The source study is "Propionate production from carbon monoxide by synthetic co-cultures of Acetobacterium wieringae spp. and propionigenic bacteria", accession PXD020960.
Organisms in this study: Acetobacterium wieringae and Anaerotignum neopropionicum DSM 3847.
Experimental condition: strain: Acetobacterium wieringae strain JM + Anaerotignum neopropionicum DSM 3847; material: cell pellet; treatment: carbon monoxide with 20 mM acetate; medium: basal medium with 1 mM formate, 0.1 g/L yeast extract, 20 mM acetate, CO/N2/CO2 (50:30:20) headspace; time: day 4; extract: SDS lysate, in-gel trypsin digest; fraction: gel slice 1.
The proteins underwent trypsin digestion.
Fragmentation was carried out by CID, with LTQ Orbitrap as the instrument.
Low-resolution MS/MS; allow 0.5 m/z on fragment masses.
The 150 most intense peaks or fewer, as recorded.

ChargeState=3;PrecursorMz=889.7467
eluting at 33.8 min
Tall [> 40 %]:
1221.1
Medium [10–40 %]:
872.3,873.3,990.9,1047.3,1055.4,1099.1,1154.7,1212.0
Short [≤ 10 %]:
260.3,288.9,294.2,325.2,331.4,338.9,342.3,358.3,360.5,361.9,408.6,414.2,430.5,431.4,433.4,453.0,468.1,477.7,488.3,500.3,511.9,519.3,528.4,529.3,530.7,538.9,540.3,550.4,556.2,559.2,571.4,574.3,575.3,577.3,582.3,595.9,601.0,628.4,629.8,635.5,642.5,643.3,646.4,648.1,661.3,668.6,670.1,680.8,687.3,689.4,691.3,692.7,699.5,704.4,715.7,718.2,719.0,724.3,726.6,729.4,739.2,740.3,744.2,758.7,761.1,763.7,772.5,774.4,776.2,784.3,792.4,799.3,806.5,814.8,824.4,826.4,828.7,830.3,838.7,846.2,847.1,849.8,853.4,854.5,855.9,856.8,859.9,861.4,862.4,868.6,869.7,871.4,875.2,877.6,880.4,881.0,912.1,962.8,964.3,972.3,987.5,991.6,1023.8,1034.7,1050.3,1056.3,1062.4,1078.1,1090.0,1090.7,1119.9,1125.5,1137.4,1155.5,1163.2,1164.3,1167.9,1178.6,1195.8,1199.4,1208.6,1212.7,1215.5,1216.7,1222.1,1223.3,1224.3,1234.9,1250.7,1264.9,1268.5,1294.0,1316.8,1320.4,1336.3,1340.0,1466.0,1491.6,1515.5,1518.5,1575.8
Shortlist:
  LIDESEGTFEYC[Carbamidomethyl]YELDM[Oxidation]PIKAK - 0.99
Modifications: carbamidomethylation on C12 and oxidation on M17; Precursor error: +1.9 ppm; Share of listed intensity explained: 34%; Bonds covered: 7 of 21; Observed mass: 2666.218 Da; Order not shown by the fragments: D3-E4, G7-T8, E10-Y13, E14-K22
Fragment matches:
530.7,y(9) 2+
838.7,y(13) 2+
912.1,y(14) 2+
990.9,y(16) 2+
1055.4,y(17) 2+
1099.1,y(18) 2+
1221.1,y(20) 2+
1154.7,y(19)-H2O 2+
1212.0,y(20)-H2O 2+
540.3,b(5)-H2O